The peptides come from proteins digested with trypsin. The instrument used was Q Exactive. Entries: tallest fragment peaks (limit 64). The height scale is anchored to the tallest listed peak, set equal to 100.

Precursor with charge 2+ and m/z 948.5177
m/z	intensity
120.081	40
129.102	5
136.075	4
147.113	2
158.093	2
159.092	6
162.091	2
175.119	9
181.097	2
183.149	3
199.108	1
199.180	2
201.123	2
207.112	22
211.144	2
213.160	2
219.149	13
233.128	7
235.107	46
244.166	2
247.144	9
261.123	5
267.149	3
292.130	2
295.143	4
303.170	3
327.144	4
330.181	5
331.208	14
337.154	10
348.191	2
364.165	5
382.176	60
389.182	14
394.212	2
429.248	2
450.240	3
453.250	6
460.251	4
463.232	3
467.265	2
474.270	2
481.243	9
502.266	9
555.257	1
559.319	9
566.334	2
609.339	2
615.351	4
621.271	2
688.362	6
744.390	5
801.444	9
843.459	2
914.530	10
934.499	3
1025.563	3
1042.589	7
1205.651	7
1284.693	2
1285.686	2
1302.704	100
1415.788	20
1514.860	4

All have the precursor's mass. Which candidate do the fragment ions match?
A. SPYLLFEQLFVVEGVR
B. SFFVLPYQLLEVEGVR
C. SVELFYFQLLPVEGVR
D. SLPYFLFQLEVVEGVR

Candidate B. The counts of b and y ions that match are 4 for A, 15 for B, 4 for C and 5 for D.

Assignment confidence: very high
Labelled peaks:
ion	m/z
imm. F	120.081
imm. Y	136.075
y1-NH3	158.093
y1	175.119
LP-CO internal	183.149
a2	207.112
LP internal	211.144
VL internal	213.160
FV-CO internal	219.149
PY-CO internal	233.128
b2	235.107
FV internal	247.144
PY internal	261.123
FF-CO internal	267.149
YQ internal	292.130
FF internal	295.143
y3	331.208
b3-H2O	364.165
b3	382.176
PYQ internal	389.182
FFV internal	394.212
a4	453.250
y4	460.251
b4-H2O	463.232
b4	481.243
LPYQ internal	502.266
y5	559.319
PYQLL internal	615.351
y6	688.362
PYQLLE internal	744.390
y7	801.444
y8	914.530
y9-NH3	1025.563
y9	1042.589
y10	1205.651
y11-H2O	1284.693
y11-NH3	1285.686
y11	1302.704
y12	1415.788
y13	1514.860